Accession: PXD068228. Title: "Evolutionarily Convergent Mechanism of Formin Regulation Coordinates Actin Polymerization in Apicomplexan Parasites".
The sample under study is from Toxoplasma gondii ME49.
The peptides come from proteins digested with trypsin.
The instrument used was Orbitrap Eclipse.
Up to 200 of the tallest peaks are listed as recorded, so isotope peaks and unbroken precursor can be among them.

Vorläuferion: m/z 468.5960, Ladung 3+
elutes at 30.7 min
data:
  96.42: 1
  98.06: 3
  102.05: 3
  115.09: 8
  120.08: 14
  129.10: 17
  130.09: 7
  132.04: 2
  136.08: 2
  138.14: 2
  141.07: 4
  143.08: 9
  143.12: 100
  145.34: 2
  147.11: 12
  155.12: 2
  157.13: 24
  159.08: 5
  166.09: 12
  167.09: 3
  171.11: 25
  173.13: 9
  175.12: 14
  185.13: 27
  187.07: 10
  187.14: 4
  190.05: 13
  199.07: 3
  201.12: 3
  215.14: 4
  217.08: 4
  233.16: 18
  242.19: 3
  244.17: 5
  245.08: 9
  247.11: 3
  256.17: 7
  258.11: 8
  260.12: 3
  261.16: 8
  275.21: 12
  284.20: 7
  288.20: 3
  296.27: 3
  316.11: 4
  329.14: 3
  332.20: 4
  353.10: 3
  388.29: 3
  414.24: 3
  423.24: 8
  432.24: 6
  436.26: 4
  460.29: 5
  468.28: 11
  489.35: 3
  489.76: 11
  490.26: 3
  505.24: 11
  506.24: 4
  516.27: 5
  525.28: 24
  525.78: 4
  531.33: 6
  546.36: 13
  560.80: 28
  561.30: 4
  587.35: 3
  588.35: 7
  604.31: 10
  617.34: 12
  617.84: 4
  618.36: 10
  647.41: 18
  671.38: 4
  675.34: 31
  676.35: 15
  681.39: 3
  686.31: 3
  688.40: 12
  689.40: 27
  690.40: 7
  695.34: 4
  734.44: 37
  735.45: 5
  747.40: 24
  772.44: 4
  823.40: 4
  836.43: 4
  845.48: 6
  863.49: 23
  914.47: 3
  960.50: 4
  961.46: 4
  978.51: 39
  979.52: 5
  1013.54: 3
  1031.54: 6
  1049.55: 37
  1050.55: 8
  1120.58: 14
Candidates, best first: {"GILAADESTGTIKK": "99%"}
Formula: C60H106N16O22
Calculated monoisotopic mass: 1402.7668 Da
Error: -0.4 ppm
Matched intensity: 64%
Backbone bonds with an ion: 12 of 13
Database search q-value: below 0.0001
Source protein: Fructose-bisphosphate aldolase 1 (ald-1, Q8I8I2)
Location: 29-42
Species: Toxoplasma gondii
Observed mass: 1402.766 Da
Order not fixed by the main ion series: G1-I2
Labelled peaks:
m/z 143.12: a(2)
m/z 978.51: y(9)
m/z 734.44: y(7)
m/z 1049.55: y(10)
m/z 560.80: y(11) 2+
m/z 185.13: internal-LA
m/z 171.11: b(2)
m/z 525.28: y(10) 2+
m/z 157.13: internal-LA-CO
m/z 863.49: y(8)
m/z 647.41: y(6)
m/z 129.10: y(1)-H2O
m/z 1120.58: y(11)
m/z 546.36: y(5)
m/z 147.11: y(1)
m/z 617.34: y(12) 2+
m/z 275.21: y(2)
m/z 489.76: y(9) 2+
m/z 187.07: internal-AD
m/z 143.08: internal-AA
m/z 245.08: internal-DE
m/z 115.09: internal-AA-CO
m/z 258.11: internal-AAD
m/z 423.24: y(8)-H2O 2+
m/z 1050.55: y(10) M+1
m/z 130.09: y(1)-NH3
m/z 284.20: b(3)
m/z 256.17: internal-LAA
m/z 845.48: y(8)-H2O
m/z 1031.54: y(10)-H2O
m/z 432.24: y(8) 2+
m/z 979.52: y(9) M+1
m/z 735.45: y(7) M+1
m/z 159.08: internal-TG
m/z 516.27: y(10)-H2O 2+
m/z 141.07: internal-TG-H2O
m/z 217.08: internal-ES
m/z 960.50: y(9)-H2O
m/z 561.30: y(11) 2+ M+1
m/z 525.78: y(10) 2+ M+1
m/z 617.84: y(12) 2+ M+1
m/z 187.14: internal-TI-CO
m/z 316.11: internal-ADE
m/z 215.14: internal-TI
m/z 490.26: y(9) 2+ M+1
m/z 260.12: internal-TGT
m/z 388.29: y(3)
m/z 242.19: internal-IK
m/z 489.35: y(4)
m/z 102.05: Imm-E